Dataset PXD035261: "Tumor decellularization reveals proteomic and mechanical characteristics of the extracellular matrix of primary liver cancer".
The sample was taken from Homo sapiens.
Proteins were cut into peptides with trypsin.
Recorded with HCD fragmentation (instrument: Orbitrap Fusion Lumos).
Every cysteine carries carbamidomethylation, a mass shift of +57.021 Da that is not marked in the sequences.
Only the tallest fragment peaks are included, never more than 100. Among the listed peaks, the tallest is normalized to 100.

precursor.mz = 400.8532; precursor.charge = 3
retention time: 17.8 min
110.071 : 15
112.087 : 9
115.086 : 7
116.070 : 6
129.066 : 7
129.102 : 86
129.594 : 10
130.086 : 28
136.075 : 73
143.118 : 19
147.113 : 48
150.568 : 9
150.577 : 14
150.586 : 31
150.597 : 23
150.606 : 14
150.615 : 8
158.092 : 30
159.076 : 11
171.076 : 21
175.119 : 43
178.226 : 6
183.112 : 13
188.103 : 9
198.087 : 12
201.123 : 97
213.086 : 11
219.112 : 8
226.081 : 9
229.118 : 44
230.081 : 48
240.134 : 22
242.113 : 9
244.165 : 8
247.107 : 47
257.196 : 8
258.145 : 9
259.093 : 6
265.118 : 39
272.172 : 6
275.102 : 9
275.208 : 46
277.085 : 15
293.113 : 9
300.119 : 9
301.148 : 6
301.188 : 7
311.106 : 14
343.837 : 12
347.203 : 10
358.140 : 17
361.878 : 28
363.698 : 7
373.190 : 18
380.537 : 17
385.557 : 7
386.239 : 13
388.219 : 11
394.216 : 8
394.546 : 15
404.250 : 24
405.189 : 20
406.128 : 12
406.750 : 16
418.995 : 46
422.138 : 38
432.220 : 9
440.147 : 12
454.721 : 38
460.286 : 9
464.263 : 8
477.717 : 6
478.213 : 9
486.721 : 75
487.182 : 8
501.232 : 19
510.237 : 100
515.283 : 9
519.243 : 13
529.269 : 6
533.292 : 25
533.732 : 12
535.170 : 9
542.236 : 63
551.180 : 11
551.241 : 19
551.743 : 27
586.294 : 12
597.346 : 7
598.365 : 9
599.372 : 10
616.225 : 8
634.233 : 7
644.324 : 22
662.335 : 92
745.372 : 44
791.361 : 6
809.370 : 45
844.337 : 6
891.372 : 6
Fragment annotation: y1 +K at 147.113; y2 +K at 275.208; y3 +E at 404.250; y4 +E at 533.292; y5 +E at 662.335; y6 +M(+15.99) at 809.370; y6²⁺ at 405.189; y7²⁺ +Y at 486.721; y8²⁺ +E at 551.241; b2 +VE at 229.118; y1-H2O at 129.102; y1-NH3 at 130.086; y2-H2O at 257.196; y2-NH3²⁺ at 129.594; y3-H2O at 386.239; y4-H2O at 515.283; y4-H2O²⁺ at 258.145; y5-H2O at 644.324; y6-CH4SO at 745.372; y6-H2O at 791.361; y6-CH4SO²⁺ at 373.190; y7-CH4SO²⁺ at 454.721; y7-H2O²⁺ at 477.717; y8-CH4SO²⁺ at 519.243; y8-H2O²⁺ at 542.236; a2 at 201.123; internal-M(+15.99)EE at 406.128; internal-EYM(+15.99)-H2O at 422.138; internal-EYM(+15.99) at 440.147; internal-M(+15.99)EEE at 535.170; imm Y at 136.075; y8²⁺ M+1 at 551.743
Match: VEYM(+15.99)EEEKK
Posterior probability: 99%
Modifications: oxidation on M4
Calculated monoisotopic mass: 1199.5380 Da
Backbone bonds with an ion: 8 of 8
Source protein: Phenylalanine-4-hydroxylase (PAH, P00439)
Position in protein: 177-185
Observed mass: 1199.538 Da
Order not fixed by the main ion series: none